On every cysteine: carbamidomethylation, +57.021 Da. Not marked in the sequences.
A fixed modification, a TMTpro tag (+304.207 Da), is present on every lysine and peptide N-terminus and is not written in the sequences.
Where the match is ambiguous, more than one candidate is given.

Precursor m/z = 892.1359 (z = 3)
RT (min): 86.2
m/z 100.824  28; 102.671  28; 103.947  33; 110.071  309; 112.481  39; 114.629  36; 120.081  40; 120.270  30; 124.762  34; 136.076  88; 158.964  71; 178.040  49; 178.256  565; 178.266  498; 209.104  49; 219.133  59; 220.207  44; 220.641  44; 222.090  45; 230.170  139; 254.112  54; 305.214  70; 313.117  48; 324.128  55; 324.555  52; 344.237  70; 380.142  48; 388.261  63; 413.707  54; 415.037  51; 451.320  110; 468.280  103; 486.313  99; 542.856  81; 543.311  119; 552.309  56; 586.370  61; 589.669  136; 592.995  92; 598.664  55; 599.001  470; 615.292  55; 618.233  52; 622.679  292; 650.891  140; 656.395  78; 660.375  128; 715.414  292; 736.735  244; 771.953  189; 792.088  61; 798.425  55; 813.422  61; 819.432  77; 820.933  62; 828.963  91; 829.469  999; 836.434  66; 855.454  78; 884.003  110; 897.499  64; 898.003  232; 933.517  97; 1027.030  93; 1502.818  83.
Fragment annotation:
b9^2 829.469
Imm-H 110.071
b7^2 715.414
b10^2 898.003
b8^2 771.953
b6^2 650.891
b1 468.280
b3^2 486.313
b11^2 933.517
Imm-Y 136.076
b4^2 542.856
whole tag 305.214
b5^2 586.370
y2 219.133
int. DHA 324.128
First choice: YKAISEELDHALNDM[Oxidation]TSI
Assignment confidence: 0.99
Lower-ranked matches: none
PTMs: oxidation on M15; Molecular formula: C104[13C]14H190N24[15N]4O39S; Monoisotopic mass: 2673.3817 Da; Precursor error: +1.6 ppm; Organism: Mus musculus; Order taken from the database: K2-A3, L12-T16, S17-I18

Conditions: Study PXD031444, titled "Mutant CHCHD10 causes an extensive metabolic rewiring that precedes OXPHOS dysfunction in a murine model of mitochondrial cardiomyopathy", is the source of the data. The sample originates from Mus musculus. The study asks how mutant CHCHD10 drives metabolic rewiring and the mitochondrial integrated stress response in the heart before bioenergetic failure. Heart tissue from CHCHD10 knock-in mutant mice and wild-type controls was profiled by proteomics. The sample: material: heart. Protease used: trypsin. Fragmentation by HCD; spectra measured on Orbitrap Fusion Lumos.